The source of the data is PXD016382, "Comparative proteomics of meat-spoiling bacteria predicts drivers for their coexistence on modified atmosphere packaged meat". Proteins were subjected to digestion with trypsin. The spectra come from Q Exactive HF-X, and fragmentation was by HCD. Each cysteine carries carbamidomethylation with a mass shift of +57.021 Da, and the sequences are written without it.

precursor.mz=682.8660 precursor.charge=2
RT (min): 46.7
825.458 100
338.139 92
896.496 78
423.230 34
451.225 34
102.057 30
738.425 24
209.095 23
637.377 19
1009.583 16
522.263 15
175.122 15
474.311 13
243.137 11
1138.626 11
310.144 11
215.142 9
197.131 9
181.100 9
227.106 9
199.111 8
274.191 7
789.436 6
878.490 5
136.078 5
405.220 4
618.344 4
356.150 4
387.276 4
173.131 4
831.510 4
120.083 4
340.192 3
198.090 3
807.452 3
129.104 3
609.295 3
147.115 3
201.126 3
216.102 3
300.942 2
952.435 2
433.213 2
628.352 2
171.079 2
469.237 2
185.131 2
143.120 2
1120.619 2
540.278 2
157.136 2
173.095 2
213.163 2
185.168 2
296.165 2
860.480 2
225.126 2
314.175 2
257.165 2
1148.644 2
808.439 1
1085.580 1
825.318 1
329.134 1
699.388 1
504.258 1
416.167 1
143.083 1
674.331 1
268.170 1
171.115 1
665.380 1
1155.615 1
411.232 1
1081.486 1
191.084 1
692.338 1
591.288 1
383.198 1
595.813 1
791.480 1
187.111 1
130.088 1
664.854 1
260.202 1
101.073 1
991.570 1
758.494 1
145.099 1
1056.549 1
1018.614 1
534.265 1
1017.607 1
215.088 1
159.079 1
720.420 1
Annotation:
a1	102.06
Y immonium	136.08
LA-CO internal	157.14
AS internal	159.08
SI-CO internal	173.13
y1	175.12
LA internal	185.13
IV-CO internal	185.17
a2	199.11
SI internal	201.13
b2-H2O	209.10
IV internal	213.16
EL-CO internal	215.14
EL-H2O internal	225.13
b2	227.11
EL internal	243.14
y2-NH3	257.17
y2	274.19
ELA-H2O internal	296.17
ELA internal	314.18
b3-H2O	338.14
PEL internal	340.19
b3	356.15
y3	387.28
PELA internal	411.23
b4-H2O	451.23
b4	469.24
y4	474.31
b5-H2O	522.26
b5	540.28
b6-H2O	609.30
y11^2	618.34
y5	637.38
y6-H2O	720.42
y6	738.43
y7-H2O	807.45
y7-NH3	808.44
y7	825.46
y8-H2O	878.49
y8	896.50
y9-H2O	991.57
y9	1009.58
y10-H2O	1120.62
y10	1138.63
First choice: EPELASTYSIVR (firm)
Chemical formula: C60H97N15O21
Monoisotopic mass: 1363.6983 Da
Precursor error: +14.0 ppm
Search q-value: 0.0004
Organism: Brochothrix thermosphacta
Observed mass: 1363.717 Da